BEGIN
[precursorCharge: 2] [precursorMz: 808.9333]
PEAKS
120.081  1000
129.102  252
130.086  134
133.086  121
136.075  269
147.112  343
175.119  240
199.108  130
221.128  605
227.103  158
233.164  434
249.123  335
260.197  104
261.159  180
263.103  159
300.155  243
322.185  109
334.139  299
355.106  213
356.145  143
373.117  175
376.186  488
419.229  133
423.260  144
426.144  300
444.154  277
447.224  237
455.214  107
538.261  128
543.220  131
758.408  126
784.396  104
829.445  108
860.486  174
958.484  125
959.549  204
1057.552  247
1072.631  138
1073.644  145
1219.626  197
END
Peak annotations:
147.112: y1 +K
260.197: y2 +L
423.260: y3 +Y
758.408: y6 +ATY
829.445: y7 +A
958.484: y8 +E
1057.552: y9 +V
261.159: b2 +IF
376.186: b3 +D
447.224: b4 +A
129.102: y1-H2O
130.086: y1-NH3
233.164: a2
419.229: a4
263.103: int. FD
300.155: int. DAI
334.139: int. FDA
120.081: Imm-F
136.075: Imm-Y
Likeliest peptide: IFDAIVEAATYYLK, very high, 99%
Calculated monoisotopic mass: 1615.8498 Da; Error: +1.4 ppm; Backbone bonds with an ion: 10 of 13; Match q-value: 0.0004; Observed mass: 1615.852 Da; Order not shown by the fragments: I1-F2, A9-Y11

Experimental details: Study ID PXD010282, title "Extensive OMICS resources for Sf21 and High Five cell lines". Organisms in this study: Spodoptera frugiperda and Trichoplusia ni. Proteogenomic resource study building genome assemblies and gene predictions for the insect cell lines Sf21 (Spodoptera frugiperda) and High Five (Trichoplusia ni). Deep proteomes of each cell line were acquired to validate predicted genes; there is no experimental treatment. Cell pellets lysed by sonication in RapiGest, reduced/alkylated, TCA precipitated, LysC/trypsin digested, HLB desalted, offline high-pH RP fractionation into 10 pooled fractions; nanoLC-MS/MS DDA HCD on Orbitrap Fusion Lumos. Experimental condition: strain: Sf21; material: cells; extract: tryptic peptides, high pH reversed-phase prefractionated; method: MaxQuant Andromeda peak list, HCD FTMS. Cleavage enzyme: trypsin. Fragments with a clear isotope pattern were recalculated as singly charged ions.